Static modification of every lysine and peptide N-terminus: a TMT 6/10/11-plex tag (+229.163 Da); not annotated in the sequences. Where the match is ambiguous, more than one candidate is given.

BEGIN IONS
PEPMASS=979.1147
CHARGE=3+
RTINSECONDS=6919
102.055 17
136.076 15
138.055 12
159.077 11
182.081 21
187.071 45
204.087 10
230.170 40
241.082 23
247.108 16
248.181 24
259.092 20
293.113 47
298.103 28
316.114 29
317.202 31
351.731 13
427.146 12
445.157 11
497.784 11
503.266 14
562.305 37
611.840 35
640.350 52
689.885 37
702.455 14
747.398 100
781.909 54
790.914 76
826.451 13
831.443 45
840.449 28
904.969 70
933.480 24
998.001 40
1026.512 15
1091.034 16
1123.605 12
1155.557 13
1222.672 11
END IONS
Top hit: KDYEEVGVDSVEGEGEEEGEEY
Estimated confidence: 0.99
PTMs: only the fixed ones
Chemical formula: C119[13C]8H189N25[15N]2O52
Mass error: +1.3 ppm
Intensity explained: 88%
Backbone bonds with an ion: 16 of 21
Measured neutral mass: 2934.322 Da
Termini: one end was not made by the enzyme
Order not shown by the fragments: K1-D2, Y3-E4, E18-E21
Interpreted peaks:
- immonium E, 102.06
- immonium Y, 136.08
- internal EG-CO, 159.08
- y1+, 182.08
- internal EG, 187.07
- intact tag, 230.17
- internal EE-H2O, 241.08
- internal EE, 259.09
- y2-H2O+, 293.11
- internal EGE-H2O, 298.10
- internal EGE, 316.11
- b2++, 351.73
- internal EGEE, 445.16
- b4++, 497.78
- b5++, 562.31
- b6++, 611.84
- b7++, 640.35
- b8++, 689.89
- b2+, 702.46
- b9++, 747.40
- b10-H2O++, 781.91
- b10++, 790.91
- b11-H2O++, 831.44
- b11++, 840.45
- b12++, 904.97
- b13++, 933.48
- b14++, 998.00
- b15++, 1026.51
- b16++, 1091.03
- b5+, 1123.61
- b17++, 1155.56
- b6+, 1222.67

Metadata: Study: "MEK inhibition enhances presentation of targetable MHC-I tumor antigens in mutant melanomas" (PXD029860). The analysed material came from Homo sapiens. Recorded for this sample: strain: SK-MEL-5; material: melanoma cells. The peptides come from proteins digested with trypsin. MS/MS on Orbitrap Exploris 480, fragmentation by HCD.